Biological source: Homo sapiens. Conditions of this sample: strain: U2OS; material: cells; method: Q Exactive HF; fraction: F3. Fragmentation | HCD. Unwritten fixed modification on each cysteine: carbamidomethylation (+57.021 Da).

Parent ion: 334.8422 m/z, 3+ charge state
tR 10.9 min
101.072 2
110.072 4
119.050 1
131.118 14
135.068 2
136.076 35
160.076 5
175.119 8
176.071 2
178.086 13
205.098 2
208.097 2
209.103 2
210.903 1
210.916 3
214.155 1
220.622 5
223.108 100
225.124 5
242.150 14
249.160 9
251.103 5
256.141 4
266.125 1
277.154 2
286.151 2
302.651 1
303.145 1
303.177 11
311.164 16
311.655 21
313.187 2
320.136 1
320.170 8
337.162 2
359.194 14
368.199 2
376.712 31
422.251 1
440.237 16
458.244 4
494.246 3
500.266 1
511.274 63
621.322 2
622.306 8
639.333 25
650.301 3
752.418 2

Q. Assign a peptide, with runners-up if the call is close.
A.
#1 SYLQAHQR, probability 99%

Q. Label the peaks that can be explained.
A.
y1 +R	175.119
y2 +Q	303.177
y3 +H	440.237
y3++	220.622
y4 +A	511.274
y4++	256.141
y5 +Q	639.333
y5++	320.170
y6 +L	752.418
y6++	376.712
y7++ +Y	458.244
b2 +SY	251.103
y2-NH3	286.151
y4-NH3	494.246
y5-NH3	622.306
y5-NH3++	311.655
y6-NH3++	368.199
a2	223.108
internal AH	209.103
internal LQ-CO	214.155
internal LQ	242.150
internal YL-CO	249.160
internal HQ	266.125
internal YL	277.154
internal LQA	313.187
internal QAH	337.162
imm Q	101.072
imm H	110.072
imm Y	136.076